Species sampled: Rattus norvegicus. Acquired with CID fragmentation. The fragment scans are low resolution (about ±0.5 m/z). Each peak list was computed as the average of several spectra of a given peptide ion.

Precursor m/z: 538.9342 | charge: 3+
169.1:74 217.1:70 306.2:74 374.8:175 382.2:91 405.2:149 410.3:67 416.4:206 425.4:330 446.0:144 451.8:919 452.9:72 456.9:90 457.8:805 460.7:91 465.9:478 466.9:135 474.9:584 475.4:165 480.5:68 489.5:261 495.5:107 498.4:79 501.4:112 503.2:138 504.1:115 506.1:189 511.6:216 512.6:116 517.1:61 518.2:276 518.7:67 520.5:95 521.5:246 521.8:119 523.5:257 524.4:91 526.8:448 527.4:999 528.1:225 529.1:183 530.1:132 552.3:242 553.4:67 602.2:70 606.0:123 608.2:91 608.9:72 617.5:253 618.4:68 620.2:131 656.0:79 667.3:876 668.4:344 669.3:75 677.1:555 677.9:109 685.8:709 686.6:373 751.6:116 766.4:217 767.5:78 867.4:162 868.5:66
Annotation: 306.2 is y2 | 405.2 is y3 | 552.3 is y4 | 667.3 is y5 | 766.4 is y6 | 867.4 is y7 | 498.4 is y8 2+ | 617.5 is y10 2+ | 685.8 is y11 2+ | 457.8 is y11 3+ | 751.6 is y12 2+ | 501.4 is y12 3+ | 382.2 is b3 | 620.2 is b5 | 425.4 is b7 2+ | 474.9 is b8 2+ | 606.0 is b10 2+ | 602.2 is b5-H2O | 416.4 is b7-H2O 2+ | 465.9 is b8-H2O 2+ | 523.5 is b9-H2O 2+ | 217.1 is a2 | 374.8 is b6 2+ or y6-H2O 2+ | 553.4 is y4 isotope | 668.4 is y5 isotope | 767.5 is y6 isotope | 868.5 is y7 isotope
Proposed sequence: LMHTHQTVDFVMR
Confidence: secure, 99%
Modified residues: none
Calculated monoisotopic mass: 1613.7807 Da
Backbone bonds with an ion: 10 of 12